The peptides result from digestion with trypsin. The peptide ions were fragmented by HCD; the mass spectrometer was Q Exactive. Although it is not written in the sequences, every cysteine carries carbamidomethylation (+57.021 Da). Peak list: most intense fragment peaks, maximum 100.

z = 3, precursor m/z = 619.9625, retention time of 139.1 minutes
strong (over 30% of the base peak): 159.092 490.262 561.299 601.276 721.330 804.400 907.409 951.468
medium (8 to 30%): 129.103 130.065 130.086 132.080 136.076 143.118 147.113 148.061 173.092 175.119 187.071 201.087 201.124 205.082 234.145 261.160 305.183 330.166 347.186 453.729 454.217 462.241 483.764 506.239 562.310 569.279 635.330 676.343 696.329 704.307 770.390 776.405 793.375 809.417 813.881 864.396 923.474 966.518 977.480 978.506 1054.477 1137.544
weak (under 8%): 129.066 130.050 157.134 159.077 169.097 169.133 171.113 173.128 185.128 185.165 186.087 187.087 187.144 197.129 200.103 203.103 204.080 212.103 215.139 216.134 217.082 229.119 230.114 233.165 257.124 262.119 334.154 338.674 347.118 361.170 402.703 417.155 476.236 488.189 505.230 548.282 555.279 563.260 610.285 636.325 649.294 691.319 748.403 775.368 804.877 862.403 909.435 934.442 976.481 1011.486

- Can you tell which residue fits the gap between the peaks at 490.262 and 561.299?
  Subtraction gives 71.037, which matches the residue mass of alanine (A) (71.037).

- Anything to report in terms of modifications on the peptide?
  No, nothing to report.

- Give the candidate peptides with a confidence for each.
  LDRYQQFWCAGQASK
Assignment confidence: 0.99
Runners-up: none

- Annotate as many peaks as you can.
  129.066 [int. AG]; 129.103 [y1-H2O]; 130.086 [y1-NH3]; 136.076 [immonium Y]; 147.113 [y1]; 159.077 [int. AS]; 159.092 [immonium W]; 186.087 [int. GQ]; 200.103 [int. QA]; 201.124 [a2]; 216.134 [y2-H2O]; 229.119 [b2]; 234.145 [y2]; 257.124 [int. QQ]; 305.183 [y3]; 334.154 [int. FW]; 338.674 [b5²⁺]; 347.118 [int. WC]; 361.170 [y7²⁺]; 402.703 [b6²⁺]; 417.155 [int. CAGQ]; 476.236 [b7²⁺]; 490.262 [y5]; 548.282 [b4]; 561.299 [y6]; 563.260 [int. DRYQ]; 569.279 [b8²⁺]; 649.294 [b9²⁺]; 676.343 [b5]; 704.307 [y7-NH3]; 721.330 [y7]; 776.405 [a6]; 804.400 [b6]; 907.409 [y8]; 923.474 [a7]; 934.442 [b7-NH3]; 951.468 [b7]; 1054.477 [y9]; 1137.544 [b8]